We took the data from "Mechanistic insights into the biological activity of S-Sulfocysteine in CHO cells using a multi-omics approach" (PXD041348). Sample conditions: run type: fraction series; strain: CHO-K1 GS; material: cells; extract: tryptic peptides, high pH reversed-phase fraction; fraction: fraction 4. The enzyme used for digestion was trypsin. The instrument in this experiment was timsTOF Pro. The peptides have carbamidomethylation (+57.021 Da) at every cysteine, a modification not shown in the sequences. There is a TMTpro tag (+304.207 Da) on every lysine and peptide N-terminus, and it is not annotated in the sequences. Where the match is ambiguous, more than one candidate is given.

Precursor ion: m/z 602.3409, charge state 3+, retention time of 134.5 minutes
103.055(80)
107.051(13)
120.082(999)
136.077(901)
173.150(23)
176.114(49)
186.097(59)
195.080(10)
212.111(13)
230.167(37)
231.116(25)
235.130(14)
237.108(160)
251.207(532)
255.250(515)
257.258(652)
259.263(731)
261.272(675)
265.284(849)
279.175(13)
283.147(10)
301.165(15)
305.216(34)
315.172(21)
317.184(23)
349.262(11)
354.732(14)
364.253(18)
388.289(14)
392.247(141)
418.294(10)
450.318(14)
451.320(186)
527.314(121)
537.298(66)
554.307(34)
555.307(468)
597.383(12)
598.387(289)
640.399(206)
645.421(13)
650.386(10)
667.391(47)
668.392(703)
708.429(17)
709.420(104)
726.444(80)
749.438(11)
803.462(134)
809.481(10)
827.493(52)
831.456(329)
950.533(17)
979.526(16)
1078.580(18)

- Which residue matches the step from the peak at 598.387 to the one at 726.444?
  Observed 128.057, residue mass 128.059, matched to glutamine (Q).

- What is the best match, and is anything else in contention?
  SYLYFTQFK
Estimated probability: 99%
Next best: -

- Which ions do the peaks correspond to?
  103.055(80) [?]
107.051(13) [?]
120.082(999) [immonium F]
136.077(901) [immonium Y]
173.150(23) [?]
176.114(49) [?]
186.097(59) [?]
195.080(10) [?]
212.111(13) [?]
230.167(37) [?]
231.116(25) [?]
235.130(14) [?]
237.108(160) [?]
251.207(532) [?]
255.250(515) [?]
257.258(652) [?]
259.263(731) [?]
261.272(675) [?]
265.284(849) [?]
279.175(13) [?]
283.147(10) [?]
301.165(15) [?]
305.216(34) [tag ion]
315.172(21) [?]
317.184(23) [?]
349.262(11) [?]
354.732(14) [?]
364.253(18) [a1]
388.289(14) [?]
392.247(141) [b1]
418.294(10) [?]
450.318(14) [?]
451.320(186) [y1]
527.314(121) [a2]
537.298(66) [b2-H2O]
554.307(34) [?]
555.307(468) [b2]
597.383(12) [?]
598.387(289) [y2]
640.399(206) [a3]
645.421(13) [?]
650.386(10) [b3-H2O]
667.391(47) [?]
668.392(703) [b3]
708.429(17) [?]
709.420(104) [y3-NH3]
726.444(80) [y3]
749.438(11) [?]
803.462(134) [a4]
809.481(10) [y4-H2O]
827.493(52) [y4]
831.456(329) [b4]
950.533(17) [?]
979.526(16) [?]
1078.580(18) [?]

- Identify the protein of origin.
  Myeloid-derived growth factor isoform X1 (Mydgf, A0A9J7G267), residues 94 to 102; the same sequence is also encoded elsewhere (other genes: 1).